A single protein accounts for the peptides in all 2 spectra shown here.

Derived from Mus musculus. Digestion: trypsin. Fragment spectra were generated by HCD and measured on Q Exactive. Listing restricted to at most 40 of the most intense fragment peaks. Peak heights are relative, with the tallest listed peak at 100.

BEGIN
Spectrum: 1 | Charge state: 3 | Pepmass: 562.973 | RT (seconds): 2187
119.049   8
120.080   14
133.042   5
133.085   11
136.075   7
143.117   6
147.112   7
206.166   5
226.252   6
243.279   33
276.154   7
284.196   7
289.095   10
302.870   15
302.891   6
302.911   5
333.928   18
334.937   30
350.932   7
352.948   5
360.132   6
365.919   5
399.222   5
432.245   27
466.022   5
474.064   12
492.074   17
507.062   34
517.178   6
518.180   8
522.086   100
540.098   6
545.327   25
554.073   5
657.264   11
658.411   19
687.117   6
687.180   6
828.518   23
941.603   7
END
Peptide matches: {"ESVC[Carbamidomethyl]QAALGLILK[Formyl]EK": "high"}
Ion assignments:
mz,ion
147.112,y(1)
276.154,y(2)
432.245,y(3)
545.327,y(4)
658.411,y(5)
828.518,y(7)
941.603,y(8)
657.264,b(6)-H2O
284.196,internal LGL
360.132,internal C[Carbamidomethyl]QA
399.222,internal LK[Formyl]E
133.042,imm. C(cam)

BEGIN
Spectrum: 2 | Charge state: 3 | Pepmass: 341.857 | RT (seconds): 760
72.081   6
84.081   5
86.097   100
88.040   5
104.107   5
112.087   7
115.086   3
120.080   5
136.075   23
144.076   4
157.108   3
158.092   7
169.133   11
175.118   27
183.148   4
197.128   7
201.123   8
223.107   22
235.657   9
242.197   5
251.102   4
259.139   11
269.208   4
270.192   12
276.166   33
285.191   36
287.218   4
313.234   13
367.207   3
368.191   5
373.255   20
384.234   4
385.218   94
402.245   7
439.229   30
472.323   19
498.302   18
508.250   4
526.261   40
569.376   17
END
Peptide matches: {"RLN[Deamidated]ISYTR": "very high"}
Ion assignments:
mz,ion
175.118,y(1)
276.166,y(2)
439.229,y(3)
526.261,y(4)
270.192,b(2)
385.218,b(3)
498.302,b(4)
157.108,y(1)-H2O
158.092,y(1)-NH3
259.139,y(2)-NH3
508.250,y(4)-H2O
367.207,b(3)-H2O
368.191,b(3)-NH3
242.197,a(2)
201.123,internal IS
223.107,internal SY-CO
251.102,internal SY
86.097,imm. L/I
112.087,imm. R-NH3
136.075,imm. Y

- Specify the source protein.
  Methylcrotonoyl-CoA carboxylase subunit alpha, mitochondrial (Mccc1, Q99MR8).

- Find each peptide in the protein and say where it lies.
  ESVCQAALGLILKEK (502-516), RLNISYTR (540-547).

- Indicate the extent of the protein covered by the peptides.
  Coverage: 23 of 717 residues, 3%.